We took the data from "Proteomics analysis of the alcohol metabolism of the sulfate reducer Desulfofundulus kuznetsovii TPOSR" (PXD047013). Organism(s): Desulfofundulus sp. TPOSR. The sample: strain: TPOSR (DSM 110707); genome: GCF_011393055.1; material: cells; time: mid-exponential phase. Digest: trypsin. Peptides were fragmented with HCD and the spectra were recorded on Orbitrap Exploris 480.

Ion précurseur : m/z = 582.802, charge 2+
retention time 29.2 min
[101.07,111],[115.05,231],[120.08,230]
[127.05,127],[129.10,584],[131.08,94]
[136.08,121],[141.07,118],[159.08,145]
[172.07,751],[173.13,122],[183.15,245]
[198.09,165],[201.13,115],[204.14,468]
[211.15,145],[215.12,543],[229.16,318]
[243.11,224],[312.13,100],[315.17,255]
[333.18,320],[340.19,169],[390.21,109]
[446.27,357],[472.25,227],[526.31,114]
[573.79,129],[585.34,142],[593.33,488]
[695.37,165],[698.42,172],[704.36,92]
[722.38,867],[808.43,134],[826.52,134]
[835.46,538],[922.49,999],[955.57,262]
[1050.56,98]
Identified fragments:
204.14 → y2
333.18 → y3
446.27 → y4
593.33 → y5
722.38 → y6
835.46 → y7
922.49 → y8
1050.56 → y10
115.05 → b2
172.07 → b3
243.11 → b4
129.10 → y1-H2O
315.17 → y3-H2O
704.36 → y6-H2O
312.13 → b5-H2O
215.12 → a4
131.08 → internal-AS-CO
141.07 → internal-AS-H2O
159.08 → internal-AS
173.13 → internal-SL-CO
201.13 → internal-SL
390.21 → internal-LEF
120.08 → F immonium
Likeliest peptide: GGGASLEFLEGK - near certain
Modified residues: none
Molecular formula: C51H81N13O18
Bond coverage: 9 of 11
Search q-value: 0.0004
Precursor neutral mass: 1163.589 Da
Order not shown by the fragments: G11-K12